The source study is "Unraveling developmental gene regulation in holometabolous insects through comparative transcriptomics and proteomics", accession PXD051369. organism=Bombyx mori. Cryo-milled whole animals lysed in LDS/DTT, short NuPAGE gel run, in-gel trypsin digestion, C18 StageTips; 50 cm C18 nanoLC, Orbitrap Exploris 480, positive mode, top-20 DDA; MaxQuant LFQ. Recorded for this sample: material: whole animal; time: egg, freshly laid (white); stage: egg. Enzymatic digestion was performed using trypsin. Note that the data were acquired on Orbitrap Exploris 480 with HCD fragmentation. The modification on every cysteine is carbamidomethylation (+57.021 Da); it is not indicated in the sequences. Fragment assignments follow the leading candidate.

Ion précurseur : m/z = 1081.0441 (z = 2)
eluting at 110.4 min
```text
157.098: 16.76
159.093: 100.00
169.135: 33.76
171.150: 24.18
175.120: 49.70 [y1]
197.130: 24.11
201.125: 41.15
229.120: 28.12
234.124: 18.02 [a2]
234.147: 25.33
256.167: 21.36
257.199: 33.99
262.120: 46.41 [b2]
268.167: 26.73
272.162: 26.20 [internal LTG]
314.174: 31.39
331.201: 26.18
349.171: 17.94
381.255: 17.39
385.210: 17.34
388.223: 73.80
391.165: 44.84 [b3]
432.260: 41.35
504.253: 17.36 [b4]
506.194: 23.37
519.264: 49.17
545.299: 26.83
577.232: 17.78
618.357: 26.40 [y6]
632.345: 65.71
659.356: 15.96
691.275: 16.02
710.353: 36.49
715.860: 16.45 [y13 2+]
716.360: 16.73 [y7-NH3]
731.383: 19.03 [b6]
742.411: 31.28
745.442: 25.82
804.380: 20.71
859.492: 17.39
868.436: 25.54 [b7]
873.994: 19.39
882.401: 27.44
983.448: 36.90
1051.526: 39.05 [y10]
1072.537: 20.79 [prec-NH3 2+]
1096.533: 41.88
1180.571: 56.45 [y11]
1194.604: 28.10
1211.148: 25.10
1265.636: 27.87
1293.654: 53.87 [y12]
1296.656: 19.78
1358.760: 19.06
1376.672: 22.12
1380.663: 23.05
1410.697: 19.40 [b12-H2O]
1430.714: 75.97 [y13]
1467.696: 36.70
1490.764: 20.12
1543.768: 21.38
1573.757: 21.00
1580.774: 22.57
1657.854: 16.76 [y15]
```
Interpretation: NFELNIHLEGNFDLTGATR [99%]
Matched intensity: 30% | Cleavages seen: 9 of 18 | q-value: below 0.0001